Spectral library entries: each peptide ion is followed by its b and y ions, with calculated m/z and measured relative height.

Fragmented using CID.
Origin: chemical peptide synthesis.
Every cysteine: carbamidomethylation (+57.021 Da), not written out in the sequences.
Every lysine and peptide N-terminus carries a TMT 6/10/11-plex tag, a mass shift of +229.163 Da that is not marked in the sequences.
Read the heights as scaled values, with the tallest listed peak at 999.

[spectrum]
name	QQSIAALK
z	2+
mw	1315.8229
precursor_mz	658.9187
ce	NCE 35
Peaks
mz:358.2288 RelativeIntensity:440 annotation:b1
mz:376.2757 RelativeIntensity:699 annotation:y1
mz:416.2787 RelativeIntensity:30 annotation:y6(2+)
mz:486.2874 RelativeIntensity:330 annotation:b2
mz:489.3598 RelativeIntensity:430 annotation:y2
mz:560.3969 RelativeIntensity:500 annotation:y3
mz:573.3194 RelativeIntensity:529 annotation:b3
mz:631.4340 RelativeIntensity:999 annotation:y4
mz:686.4034 RelativeIntensity:400 annotation:b4
mz:744.5181 RelativeIntensity:300 annotation:y5
mz:757.4406 RelativeIntensity:480 annotation:b5
mz:828.4777 RelativeIntensity:539 annotation:b6
mz:831.5501 RelativeIntensity:460 annotation:y6
mz:941.5618 RelativeIntensity:559 annotation:b7
mz:959.6087 RelativeIntensity:559 annotation:y7

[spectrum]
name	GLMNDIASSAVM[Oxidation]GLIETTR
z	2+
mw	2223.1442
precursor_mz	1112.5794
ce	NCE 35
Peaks
mz:377.2143 RelativeIntensity:60 annotation:y3
mz:400.2757 RelativeIntensity:80 annotation:b2
mz:506.2569 RelativeIntensity:60 annotation:y4
mz:531.3162 RelativeIntensity:100 annotation:b3
mz:619.3409 RelativeIntensity:40 annotation:y5
mz:640.8294 RelativeIntensity:20 annotation:y12(2+)
mz:645.3591 RelativeIntensity:100 annotation:b4
mz:732.4250 RelativeIntensity:20 annotation:y6
mz:760.3861 RelativeIntensity:999 annotation:b5
mz:789.4465 RelativeIntensity:110 annotation:y7
mz:790.4034 RelativeIntensity:40 annotation:y15(2+)
mz:847.4249 RelativeIntensity:20 annotation:y16(2+)
mz:873.4702 RelativeIntensity:300 annotation:b6
mz:912.9451 RelativeIntensity:20 annotation:y17(2+)
mz:936.4819 RelativeIntensity:110 annotation:y8
mz:944.5073 RelativeIntensity:250 annotation:b7
mz:1031.5393 RelativeIntensity:140 annotation:b8
mz:1035.5503 RelativeIntensity:100 annotation:y9
mz:1118.5713 RelativeIntensity:30 annotation:b9
mz:1189.6084 RelativeIntensity:110 annotation:b10
mz:1193.6195 RelativeIntensity:60 annotation:y11
mz:1280.6515 RelativeIntensity:90 annotation:y12
mz:1288.6769 RelativeIntensity:250 annotation:b11
mz:1351.6886 RelativeIntensity:140 annotation:y13
mz:1435.7123 RelativeIntensity:40 annotation:b12
mz:1464.7727 RelativeIntensity:300 annotation:y14
mz:1492.7338 RelativeIntensity:20 annotation:b13
mz:1579.7996 RelativeIntensity:40 annotation:y15
mz:1605.8177 RelativeIntensity:50 annotation:b14
mz:1693.8425 RelativeIntensity:50 annotation:y16
mz:1718.9019 RelativeIntensity:40 annotation:b15
mz:1824.8831 RelativeIntensity:40 annotation:y17
mz:1847.9445 RelativeIntensity:60 annotation:b16
mz:1937.9670 RelativeIntensity:10 annotation:y18

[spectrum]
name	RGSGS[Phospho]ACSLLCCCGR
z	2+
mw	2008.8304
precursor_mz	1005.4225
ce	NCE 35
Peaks
mz:386.2713 RelativeIntensity:140 annotation:b1
mz:392.1711 RelativeIntensity:30 annotation:y3
mz:443.2928 RelativeIntensity:30 annotation:b2
mz:530.3248 RelativeIntensity:70 annotation:b3
mz:536.7258 RelativeIntensity:40 annotation:b8(2+)
mz:552.2017 RelativeIntensity:130 annotation:y4
mz:587.3463 RelativeIntensity:110 annotation:b4
mz:628.7538 RelativeIntensity:110 annotation:y10(2+)
mz:649.8099 RelativeIntensity:50 annotation:b10(2+)
mz:712.2324 RelativeIntensity:250 annotation:y5
mz:729.8253 RelativeIntensity:60 annotation:b11(2+)
mz:740.7637 RelativeIntensity:50 annotation:y12(2+)
mz:754.3446 RelativeIntensity:30 annotation:b5
mz:784.2797 RelativeIntensity:20 annotation:y13(2+)
mz:809.8406 RelativeIntensity:60 annotation:b12(2+)
mz:825.3164 RelativeIntensity:500 annotation:y6
mz:889.8559 RelativeIntensity:170 annotation:b13(2+)
mz:918.3666 RelativeIntensity:140 annotation:b14(2+)
mz:938.4005 RelativeIntensity:999 annotation:y7
mz:985.4124 RelativeIntensity:70 annotation:b7
mz:1025.4325 RelativeIntensity:230 annotation:y8
mz:1072.4445 RelativeIntensity:30 annotation:b8
mz:1185.4631 RelativeIntensity:140 annotation:y9
mz:1256.5002 RelativeIntensity:390 annotation:y10
mz:1298.6125 RelativeIntensity:150 annotation:b10
mz:1480.5201 RelativeIntensity:10 annotation:y12
mz:1567.5521 RelativeIntensity:50 annotation:y13
mz:1624.5736 RelativeIntensity:130 annotation:y14
mz:1835.7260 RelativeIntensity:110 annotation:b14

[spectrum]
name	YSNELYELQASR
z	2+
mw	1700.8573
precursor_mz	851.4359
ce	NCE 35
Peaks
mz:262.1510 RelativeIntensity:10 annotation:y2
mz:333.1881 RelativeIntensity:60 annotation:y3
mz:393.2336 RelativeIntensity:280 annotation:b1
mz:433.7220 RelativeIntensity:20 annotation:y7(2+)
mz:461.2467 RelativeIntensity:90 annotation:y4
mz:480.2656 RelativeIntensity:120 annotation:b2
mz:574.3307 RelativeIntensity:749 annotation:y5
mz:594.3085 RelativeIntensity:190 annotation:b3
mz:703.3734 RelativeIntensity:210 annotation:y6
mz:723.3511 RelativeIntensity:859 annotation:b4
mz:836.4351 RelativeIntensity:779 annotation:b5
mz:866.4366 RelativeIntensity:360 annotation:y7
mz:979.5208 RelativeIntensity:569 annotation:y8
mz:999.4985 RelativeIntensity:460 annotation:b6
mz:1108.5634 RelativeIntensity:200 annotation:y9
mz:1128.5410 RelativeIntensity:999 annotation:b7
mz:1222.6062 RelativeIntensity:210 annotation:y10
mz:1241.6251 RelativeIntensity:320 annotation:b8
mz:1309.6383 RelativeIntensity:649 annotation:y11
mz:1369.6837 RelativeIntensity:210 annotation:b9
mz:1440.7208 RelativeIntensity:120 annotation:b10
mz:1527.7528 RelativeIntensity:210 annotation:b11

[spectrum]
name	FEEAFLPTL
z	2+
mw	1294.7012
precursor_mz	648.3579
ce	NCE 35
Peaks
mz:233.1496 RelativeIntensity:20 annotation:y2
mz:330.2024 RelativeIntensity:579 annotation:y3
mz:443.2864 RelativeIntensity:90 annotation:y4
mz:590.3548 RelativeIntensity:10 annotation:y5
mz:706.3609 RelativeIntensity:20 annotation:b4
mz:853.4293 RelativeIntensity:120 annotation:b5
mz:966.5134 RelativeIntensity:999 annotation:b6

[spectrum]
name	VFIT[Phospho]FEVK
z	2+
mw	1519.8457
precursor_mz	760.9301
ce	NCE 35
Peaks
mz:329.2386 RelativeIntensity:210 annotation:b1
mz:376.2757 RelativeIntensity:310 annotation:y1
mz:475.3441 RelativeIntensity:320 annotation:y2
mz:476.3070 RelativeIntensity:240 annotation:b2
mz:523.2803 RelativeIntensity:30 annotation:y6(2+)
mz:589.3911 RelativeIntensity:300 annotation:b3
mz:596.8145 RelativeIntensity:20 annotation:y7(2+)
mz:604.3867 RelativeIntensity:280 annotation:y3
mz:751.4551 RelativeIntensity:999 annotation:y4
mz:917.4735 RelativeIntensity:20 annotation:b5
mz:932.4692 RelativeIntensity:70 annotation:y5
mz:1045.5532 RelativeIntensity:30 annotation:y6
mz:1046.5161 RelativeIntensity:170 annotation:b6
mz:1145.5845 RelativeIntensity:140 annotation:b7
mz:1192.6217 RelativeIntensity:120 annotation:y7

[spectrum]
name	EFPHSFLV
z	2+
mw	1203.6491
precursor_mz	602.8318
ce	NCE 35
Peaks
mz:370.7001 RelativeIntensity:70 annotation:b4(2+)
mz:414.2161 RelativeIntensity:180 annotation:b5(2+)
mz:465.2708 RelativeIntensity:50 annotation:y4
mz:487.7503 RelativeIntensity:519 annotation:b6(2+)
mz:506.2812 RelativeIntensity:40 annotation:b2
mz:544.2924 RelativeIntensity:999 annotation:b7(2+)
mz:699.3824 RelativeIntensity:20 annotation:y6
mz:740.3929 RelativeIntensity:90 annotation:b4
mz:827.4249 RelativeIntensity:40 annotation:b5

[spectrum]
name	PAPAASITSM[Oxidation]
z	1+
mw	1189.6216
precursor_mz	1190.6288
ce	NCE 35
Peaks
mz:398.2601 RelativeIntensity:200 annotation:b2
mz:467.2170 RelativeIntensity:20 annotation:y4
mz:495.3128 RelativeIntensity:20 annotation:b3
mz:566.3500 RelativeIntensity:210 annotation:b4
mz:625.2861 RelativeIntensity:10 annotation:y6
mz:637.3871 RelativeIntensity:370 annotation:b5
mz:696.3232 RelativeIntensity:100 annotation:y7
mz:724.4191 RelativeIntensity:519 annotation:b6
mz:793.3760 RelativeIntensity:290 annotation:y8
mz:837.5032 RelativeIntensity:869 annotation:b7
mz:864.4131 RelativeIntensity:10 annotation:y9
mz:938.5508 RelativeIntensity:679 annotation:b8
mz:1025.5829 RelativeIntensity:999 annotation:b9

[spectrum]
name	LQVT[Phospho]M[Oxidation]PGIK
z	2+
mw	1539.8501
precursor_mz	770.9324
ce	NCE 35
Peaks
mz:343.2543 RelativeIntensity:90 annotation:b1
mz:376.2757 RelativeIntensity:380 annotation:y1
mz:395.7383 RelativeIntensity:10 annotation:y5(2+)
mz:471.3128 RelativeIntensity:160 annotation:b2
mz:489.3598 RelativeIntensity:70 annotation:y2
mz:546.3813 RelativeIntensity:60 annotation:y3
mz:570.3813 RelativeIntensity:210 annotation:b3
mz:599.8088 RelativeIntensity:20 annotation:y8(2+)
mz:643.4340 RelativeIntensity:999 annotation:y4
mz:751.3953 RelativeIntensity:90 annotation:b4
mz:790.4694 RelativeIntensity:629 annotation:y5
mz:898.4307 RelativeIntensity:150 annotation:b5
mz:971.4835 RelativeIntensity:90 annotation:y6
mz:1052.5049 RelativeIntensity:10 annotation:b7
mz:1070.5519 RelativeIntensity:40 annotation:y7
mz:1165.5890 RelativeIntensity:120 annotation:b8
mz:1198.6105 RelativeIntensity:10 annotation:y8

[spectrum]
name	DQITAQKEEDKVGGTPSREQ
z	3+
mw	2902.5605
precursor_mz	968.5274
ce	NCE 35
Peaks
mz:345.1971 RelativeIntensity:210 annotation:b1
mz:432.2201 RelativeIntensity:30 annotation:y3
mz:473.2557 RelativeIntensity:150 annotation:b2
mz:519.2521 RelativeIntensity:10 annotation:y4
mz:586.3398 RelativeIntensity:90 annotation:b3
mz:616.3049 RelativeIntensity:160 annotation:y5
mz:622.3741 RelativeIntensity:150 annotation:b7(2+)
mz:644.3646 RelativeIntensity:999 annotation:y10(2+)
mz:686.8954 RelativeIntensity:120 annotation:b8(2+)
mz:687.3875 RelativeIntensity:120 annotation:b4
mz:701.8781 RelativeIntensity:180 annotation:y11(2+)
mz:717.3526 RelativeIntensity:40 annotation:y6
mz:751.4167 RelativeIntensity:130 annotation:b9(2+)
mz:758.4246 RelativeIntensity:80 annotation:b5
mz:766.3993 RelativeIntensity:180 annotation:y12(2+)
mz:774.3741 RelativeIntensity:80 annotation:y7
mz:808.9302 RelativeIntensity:739 annotation:b10(2+)
mz:830.9206 RelativeIntensity:50 annotation:y13(2+)
mz:831.3955 RelativeIntensity:300 annotation:y8
mz:886.4832 RelativeIntensity:170 annotation:b6
mz:930.4639 RelativeIntensity:160 annotation:y9
mz:987.5592 RelativeIntensity:240 annotation:b11(2+)
mz:1009.5496 RelativeIntensity:110 annotation:y14(2+)
mz:1037.0934 RelativeIntensity:210 annotation:b12(2+)
mz:1065.6041 RelativeIntensity:160 annotation:b13(2+)
mz:1073.5789 RelativeIntensity:50 annotation:y15(2+)
mz:1094.1149 RelativeIntensity:50 annotation:b14(2+)
mz:1109.0974 RelativeIntensity:100 annotation:y16(2+)
mz:1144.6387 RelativeIntensity:170 annotation:b15(2+)
mz:1159.6212 RelativeIntensity:250 annotation:y17(2+)
mz:1193.1650 RelativeIntensity:80 annotation:b16(2+)
mz:1216.1633 RelativeIntensity:100 annotation:y18(2+)
mz:1236.6810 RelativeIntensity:40 annotation:b17(2+)
mz:1243.7411 RelativeIntensity:60 annotation:b7
mz:1280.1926 RelativeIntensity:340 annotation:y19(2+)
mz:1287.7218 RelativeIntensity:500 annotation:y10
mz:1372.7837 RelativeIntensity:240 annotation:b8
mz:1379.2529 RelativeIntensity:20 annotation:b19(2+)
mz:1402.7488 RelativeIntensity:60 annotation:y11
mz:1501.8263 RelativeIntensity:70 annotation:b9
mz:1531.7914 RelativeIntensity:40 annotation:y12
mz:1616.8531 RelativeIntensity:400 annotation:b10
mz:1660.8340 RelativeIntensity:20 annotation:y13